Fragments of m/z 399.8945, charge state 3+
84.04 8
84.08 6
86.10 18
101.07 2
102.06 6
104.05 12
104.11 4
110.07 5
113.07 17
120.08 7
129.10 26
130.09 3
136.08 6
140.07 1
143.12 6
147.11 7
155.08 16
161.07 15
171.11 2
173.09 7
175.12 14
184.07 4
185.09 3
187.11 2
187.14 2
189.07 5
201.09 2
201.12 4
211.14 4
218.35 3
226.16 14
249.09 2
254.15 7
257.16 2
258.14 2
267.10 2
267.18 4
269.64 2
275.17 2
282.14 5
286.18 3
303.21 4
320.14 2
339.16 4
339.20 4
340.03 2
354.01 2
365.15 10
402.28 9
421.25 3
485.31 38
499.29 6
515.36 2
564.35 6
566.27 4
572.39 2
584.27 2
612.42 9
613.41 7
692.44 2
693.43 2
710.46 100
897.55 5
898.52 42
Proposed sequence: EAVGMPKPLQK (confident, 99%)
PTMs: none
Elemental formula: C53H92N14O15S
Monoisotopic mass: 1196.6587 Da
Error: +2.5 ppm
Share of listed intensity explained: 69%
Cleavages seen: 8 of 10
Protein: Rho guanine nucleotide exchange factor 40 (ARHGEF40, Q8TER5)
Location: 711-721
Precursor neutral mass: 1196.662 Da
Order not fixed by the main ion series: E1-A2, P8-L9
Assigned peaks: 147.11 [y1], 275.17 [y2], 485.31 [y4], 613.41 [y5], 710.46 [y6], 421.25 [y7²⁺], 898.52 [y8], 499.29 [y9²⁺], 201.09 [b2], 129.10 [y1-H2O], 130.09 [y1-NH3], 257.16 [y2-H2O], 258.14 [y2-NH3], 693.43 [y6-NH3], 282.14 [b3-H2O], 339.16 [b4-H2O], 102.06 [a1], 173.09 [a2], 143.12 [int. AV-CO], 161.07 [int. GM-CO], 171.11 [int. AV], 189.07 [int. GM], 211.14 [int. PL], 226.16 [int. PK], 339.20 [int. PLQ], 564.35 [int. PKPLQ], 84.04 [imm. E-H2O], 84.08 [imm. K-NH3], 86.10 [imm. L/I], 101.07 [imm. Q], 104.05 [imm. M]

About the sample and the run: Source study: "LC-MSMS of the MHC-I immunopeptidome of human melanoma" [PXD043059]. The biological source of the sample is Homo sapiens. The sample: extract: MHC class I immunoprecipitated peptides. Digestion protocol: none (no protease). The instrument used was orbitrap.